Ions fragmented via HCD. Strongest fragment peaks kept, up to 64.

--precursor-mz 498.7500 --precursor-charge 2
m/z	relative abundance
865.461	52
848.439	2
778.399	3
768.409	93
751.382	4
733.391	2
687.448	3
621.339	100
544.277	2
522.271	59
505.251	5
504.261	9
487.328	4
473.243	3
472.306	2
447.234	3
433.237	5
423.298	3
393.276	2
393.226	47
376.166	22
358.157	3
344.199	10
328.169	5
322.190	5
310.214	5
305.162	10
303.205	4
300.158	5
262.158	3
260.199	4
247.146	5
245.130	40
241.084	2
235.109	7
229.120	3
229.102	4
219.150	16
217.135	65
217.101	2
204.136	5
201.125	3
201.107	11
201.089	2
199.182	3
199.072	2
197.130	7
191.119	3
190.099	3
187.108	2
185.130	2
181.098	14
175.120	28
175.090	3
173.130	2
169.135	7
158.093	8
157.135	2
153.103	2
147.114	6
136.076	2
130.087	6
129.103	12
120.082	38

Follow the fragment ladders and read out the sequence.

A precursor at m/z 498.7500 with charge 2+ means a neutral mass of 995.485 Da.

y series read C-terminus first; origin at water plus a proton (19.018):
y1 175.120: +156.102 = R
y2 322.190: +147.070 = F
y3 393.226: +71.036 = A
y4 522.271: +129.045 = E
y5 621.339: +99.068 = V
y6 768.409: +147.070 = F
y7 865.461: +97.052 = P
Remainder from the last y ion to MH+: 131.03 = M

Sequence matched: MPFVEAFR (theoretical mass 995.490 Da).

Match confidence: 0.90
Fragment matches: [(175.12, "y1"), (322.19, "y2"), (393.23, "y3"), (522.27, "y4"), (621.34, "y5"), (768.41, "y6"), (865.46, "y7"), (433.24, "y7²⁺"), (229.10, "b2"), (158.09, "y1-NH3"), (305.16, "y2-NH3"), (504.26, "y4-H2O"), (751.38, "y6-NH3"), (848.44, "y7-NH3"), (358.16, "b3-H2O"), (201.11, "a2"), (201.09, "EA internal"), (201.13, "VE-CO internal"), (217.14, "PF-CO internal"), (219.15, "FV-CO internal"), (229.12, "VE internal"), (245.13, "PF internal"), (247.15, "FV internal"), (300.16, "VEA internal"), (344.20, "PFV internal"), (473.24, "PFVE internal"), (544.28, "PFVEA internal"), (120.08, "imm. F")]